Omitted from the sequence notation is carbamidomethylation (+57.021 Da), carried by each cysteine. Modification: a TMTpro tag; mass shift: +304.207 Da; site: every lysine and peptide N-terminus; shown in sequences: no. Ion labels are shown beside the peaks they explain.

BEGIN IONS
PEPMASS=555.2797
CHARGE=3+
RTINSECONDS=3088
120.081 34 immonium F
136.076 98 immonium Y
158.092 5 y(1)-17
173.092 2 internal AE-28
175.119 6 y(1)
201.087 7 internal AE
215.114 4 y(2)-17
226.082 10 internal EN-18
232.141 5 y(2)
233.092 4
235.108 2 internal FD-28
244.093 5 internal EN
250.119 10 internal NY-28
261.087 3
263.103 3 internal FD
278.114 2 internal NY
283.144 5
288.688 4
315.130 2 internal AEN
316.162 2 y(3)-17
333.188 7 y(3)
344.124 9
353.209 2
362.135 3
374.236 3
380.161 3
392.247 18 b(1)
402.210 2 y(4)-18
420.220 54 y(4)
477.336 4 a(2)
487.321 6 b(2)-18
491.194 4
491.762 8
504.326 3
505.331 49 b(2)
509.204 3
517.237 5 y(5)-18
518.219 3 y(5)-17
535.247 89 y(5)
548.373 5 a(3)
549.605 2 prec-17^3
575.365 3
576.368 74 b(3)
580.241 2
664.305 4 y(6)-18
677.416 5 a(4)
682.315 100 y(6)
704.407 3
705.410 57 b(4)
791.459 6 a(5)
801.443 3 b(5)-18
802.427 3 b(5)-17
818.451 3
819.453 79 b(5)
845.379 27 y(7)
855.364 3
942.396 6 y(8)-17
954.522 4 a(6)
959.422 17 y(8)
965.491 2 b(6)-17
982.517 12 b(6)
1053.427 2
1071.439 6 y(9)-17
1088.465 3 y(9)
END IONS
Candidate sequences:
1. SLAENYFDSTGR (confidence 0.99)
Error: -0.1 ppm | Source protein: Glutathione S-transferase LANCL1 (Lancl1, O89112) | Location: 16-27 | Measured neutral mass: 1662.817 Da

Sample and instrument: The biological material was derived from Mus musculus. Sample conditions: extract: streptavidin-enriched biotinylated proteins; fraction: fraction 5. For digestion, trypsin was used. The data were collected using HCD fragmentation.